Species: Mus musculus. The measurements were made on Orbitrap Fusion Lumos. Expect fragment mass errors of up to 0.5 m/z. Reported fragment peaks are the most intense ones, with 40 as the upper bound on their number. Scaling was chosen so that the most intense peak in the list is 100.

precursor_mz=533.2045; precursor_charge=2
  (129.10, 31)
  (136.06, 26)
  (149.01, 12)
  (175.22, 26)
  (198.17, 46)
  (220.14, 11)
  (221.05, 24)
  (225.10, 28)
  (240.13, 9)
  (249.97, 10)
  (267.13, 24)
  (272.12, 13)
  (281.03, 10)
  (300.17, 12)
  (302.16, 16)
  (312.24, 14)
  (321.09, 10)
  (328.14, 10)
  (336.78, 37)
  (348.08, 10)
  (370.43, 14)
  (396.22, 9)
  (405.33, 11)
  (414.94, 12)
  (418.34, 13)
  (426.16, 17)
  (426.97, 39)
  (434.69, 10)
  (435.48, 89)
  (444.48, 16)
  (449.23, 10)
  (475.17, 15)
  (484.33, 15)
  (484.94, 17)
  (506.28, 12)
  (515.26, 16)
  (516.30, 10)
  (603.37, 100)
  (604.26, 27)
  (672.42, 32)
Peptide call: S[Phospho]KS[Phospho]PGHHR
Reliability: firm, 99%
Monoisotopic mass: 1064.3954 Da
Intensity explained: 39%
Protein: Pre-mRNA-splicing factor 38A (Prpf38a, Q4FK66)
Protein positions: 279-286
Protein's organism: Mus musculus
Neutral mass: 1064.394 Da
Stretches of unproven order: S1-S3
Peak assignments: 175.22 (y1) | 198.17 (b2-98) | 302.16 (y5(2+)) | 312.24 (y2) | 336.78 (y6-98(2+)) | 449.23 (y3) | 484.33 (precursor-98(2+)) | 506.28 (y4) | 603.37 (y5) | 604.26 (y5 13C) | 672.42 (y6-98)